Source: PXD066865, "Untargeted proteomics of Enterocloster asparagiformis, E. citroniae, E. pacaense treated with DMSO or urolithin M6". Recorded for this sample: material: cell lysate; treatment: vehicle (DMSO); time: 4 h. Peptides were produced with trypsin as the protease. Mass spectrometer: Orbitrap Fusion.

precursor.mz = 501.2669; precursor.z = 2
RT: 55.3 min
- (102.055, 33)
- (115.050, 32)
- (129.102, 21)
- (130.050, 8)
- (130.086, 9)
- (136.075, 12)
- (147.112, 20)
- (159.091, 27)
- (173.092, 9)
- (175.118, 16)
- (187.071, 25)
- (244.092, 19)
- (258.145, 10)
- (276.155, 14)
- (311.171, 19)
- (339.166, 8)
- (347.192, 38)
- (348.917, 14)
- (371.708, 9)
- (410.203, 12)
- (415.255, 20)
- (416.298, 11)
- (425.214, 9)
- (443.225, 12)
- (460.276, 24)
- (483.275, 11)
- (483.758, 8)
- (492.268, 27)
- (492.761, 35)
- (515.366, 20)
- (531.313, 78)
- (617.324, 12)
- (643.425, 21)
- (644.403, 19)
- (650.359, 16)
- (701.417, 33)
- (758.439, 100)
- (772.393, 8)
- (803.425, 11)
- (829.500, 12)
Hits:
#1 GGEGGIALAEK (prob. 99%)
Calculated monoisotopic mass: 1000.5189 Da; Precursor mass error: +0.3 ppm; Bond coverage: 9 of 10; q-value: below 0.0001
Labelled peaks:
758.439	y8+
531.313	y5+
347.192	y3+
102.055	E immonium
701.417	y7+
115.050	b2+
187.071	int GE
460.276	y4+
129.102	y1-H2O+
147.112	y1+
644.403	y6+
244.092	b3+
276.155	y2+
258.145	y2-H2O+
130.086	y1-NH3+